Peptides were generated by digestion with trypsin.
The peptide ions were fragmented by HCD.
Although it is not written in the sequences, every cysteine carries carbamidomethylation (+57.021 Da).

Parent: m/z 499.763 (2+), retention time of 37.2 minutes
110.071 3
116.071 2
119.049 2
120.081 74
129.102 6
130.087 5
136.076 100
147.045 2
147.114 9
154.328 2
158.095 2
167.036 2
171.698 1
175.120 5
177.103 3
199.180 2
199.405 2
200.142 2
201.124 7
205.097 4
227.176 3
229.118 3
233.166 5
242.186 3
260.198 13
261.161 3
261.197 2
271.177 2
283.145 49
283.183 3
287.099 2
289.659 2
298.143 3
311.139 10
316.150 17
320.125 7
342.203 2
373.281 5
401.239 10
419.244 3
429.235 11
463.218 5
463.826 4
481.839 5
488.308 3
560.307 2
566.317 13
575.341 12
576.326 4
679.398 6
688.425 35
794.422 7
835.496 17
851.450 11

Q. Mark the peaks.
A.
175.120 y1
419.244 y3
566.317 y4
679.398 y5
794.422 y6
851.450 y7
205.097 b2
320.125 b3
158.095 y1-NH3
271.177 y2-NH3
177.103 a2
120.081 immonium F

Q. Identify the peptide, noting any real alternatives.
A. FGDIFMLR, 99%
Likely interfering peptide: YFLSDILK (2+, m/z 499.78): y1 147.114, y2 260.198, b2 311.139, y3 373.281, y4 488.308, y5 575.341, y6 688.425, y7 835.496